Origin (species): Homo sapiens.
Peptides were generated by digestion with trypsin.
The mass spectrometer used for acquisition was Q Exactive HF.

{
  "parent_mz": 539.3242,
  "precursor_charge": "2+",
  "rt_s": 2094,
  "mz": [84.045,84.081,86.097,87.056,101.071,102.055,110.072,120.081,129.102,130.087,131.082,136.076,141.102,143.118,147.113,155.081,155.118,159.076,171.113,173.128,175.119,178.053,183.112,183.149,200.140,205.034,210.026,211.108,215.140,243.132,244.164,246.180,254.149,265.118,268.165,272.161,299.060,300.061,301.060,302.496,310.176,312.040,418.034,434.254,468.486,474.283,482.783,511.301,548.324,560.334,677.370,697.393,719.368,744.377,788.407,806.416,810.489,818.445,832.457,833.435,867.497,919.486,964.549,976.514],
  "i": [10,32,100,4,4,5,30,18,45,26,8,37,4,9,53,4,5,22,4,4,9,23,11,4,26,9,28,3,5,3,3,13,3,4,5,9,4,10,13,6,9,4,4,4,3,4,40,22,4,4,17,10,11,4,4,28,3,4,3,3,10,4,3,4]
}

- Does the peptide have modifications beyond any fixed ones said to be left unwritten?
  Negative.

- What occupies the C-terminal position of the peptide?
  Lysine (K)

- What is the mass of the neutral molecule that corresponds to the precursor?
  Mass (neutral) 1076.634 Da, computed as (m/z − 1.00728) × 2.

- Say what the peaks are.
  147.113 = y1, 246.180 = y2, 560.334 = y5, 697.393 = y6, 810.489 = y7, 867.497 = y8, 434.254 = y8++, 964.549 = y9, 482.783 = y9++, 268.165 = b3, 832.457 = b8, 129.102 = y1-H2O, 130.087 = y1-NH3, 272.161 = y5-NH3++, 183.149 = a2, 84.081 = imm K-NH3, 86.097 = imm L/I, 87.056 = imm N, 110.072 = imm H

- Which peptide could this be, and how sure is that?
  LPGLHNSLVK (99%)

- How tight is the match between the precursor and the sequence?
  The theoretical m/z is 539.3244, which gives an error of -0.4 ppm.

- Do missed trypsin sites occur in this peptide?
  Missed sites: 0.

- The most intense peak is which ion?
  At m/z 86.097: imm L/I, corresponding to the immonium ion of leucine or isoleucine.